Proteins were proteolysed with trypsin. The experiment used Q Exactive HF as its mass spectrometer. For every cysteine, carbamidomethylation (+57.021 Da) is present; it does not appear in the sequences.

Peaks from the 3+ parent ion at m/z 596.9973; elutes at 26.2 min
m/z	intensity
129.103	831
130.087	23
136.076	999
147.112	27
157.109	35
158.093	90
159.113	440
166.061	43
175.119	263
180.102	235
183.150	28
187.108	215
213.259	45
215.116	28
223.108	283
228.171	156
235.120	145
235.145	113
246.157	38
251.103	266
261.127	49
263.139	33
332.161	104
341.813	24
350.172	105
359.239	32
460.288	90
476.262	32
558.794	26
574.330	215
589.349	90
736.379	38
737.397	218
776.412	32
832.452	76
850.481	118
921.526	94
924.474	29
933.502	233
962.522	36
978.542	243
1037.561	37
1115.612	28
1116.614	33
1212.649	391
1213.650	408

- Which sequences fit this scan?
  VSYVKPHGALYNTIAR
How sure: 99%
Close rivals: none close

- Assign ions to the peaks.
  175.119 y1 +R, 246.157 y2 +A, 359.239 y3 +I, 460.288 y4 +T, 574.330 y5 +N, 737.397 y6 +Y, 850.481 y7 +L, 921.526 y8 +A, 978.542 y9 +G, 1115.612 y10 +H, 1212.649 y11 +P, 187.108 b2 +VS, 350.172 b3 +Y, 157.109 y1-18, 158.093 y1-17, 332.161 b3-18, 159.113 a2, 223.108 internal-SY-28, 228.171 internal-VK, 235.120 internal-PH, 235.145 internal-YV-28, 251.103 internal-SY, 263.139 internal-YV, 476.262 internal-PHGAL, 136.076 Imm-Y, 1116.614 y10 iso1, 1213.650 y11 iso1